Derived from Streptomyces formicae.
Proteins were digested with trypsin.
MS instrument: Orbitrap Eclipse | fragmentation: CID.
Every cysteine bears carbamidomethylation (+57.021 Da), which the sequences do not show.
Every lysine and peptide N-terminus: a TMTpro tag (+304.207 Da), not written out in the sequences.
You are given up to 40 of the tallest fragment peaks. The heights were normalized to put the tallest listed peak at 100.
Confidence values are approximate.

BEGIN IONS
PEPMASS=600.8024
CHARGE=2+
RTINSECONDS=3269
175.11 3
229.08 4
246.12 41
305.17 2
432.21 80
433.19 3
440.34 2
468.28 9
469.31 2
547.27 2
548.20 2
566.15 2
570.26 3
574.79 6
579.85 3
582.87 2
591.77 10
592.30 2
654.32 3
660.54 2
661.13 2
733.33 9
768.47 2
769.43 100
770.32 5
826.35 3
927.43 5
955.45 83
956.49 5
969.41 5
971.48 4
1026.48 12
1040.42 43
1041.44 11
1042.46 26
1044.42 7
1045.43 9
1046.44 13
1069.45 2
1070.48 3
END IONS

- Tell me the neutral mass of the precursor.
  The m/z less the proton mass (1.00728), all multiplied by 2, is 1199.590 Da.

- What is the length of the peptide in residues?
  Residue count: 7.

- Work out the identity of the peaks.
  y4 432.21; y5 547.27; y6 733.33; b1 468.28; b5 955.45; b6 1026.48; prec-NH3^2+ 592.30

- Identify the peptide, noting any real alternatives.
  YWDGEAR
Assignment confidence: confident

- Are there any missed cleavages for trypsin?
  Zero.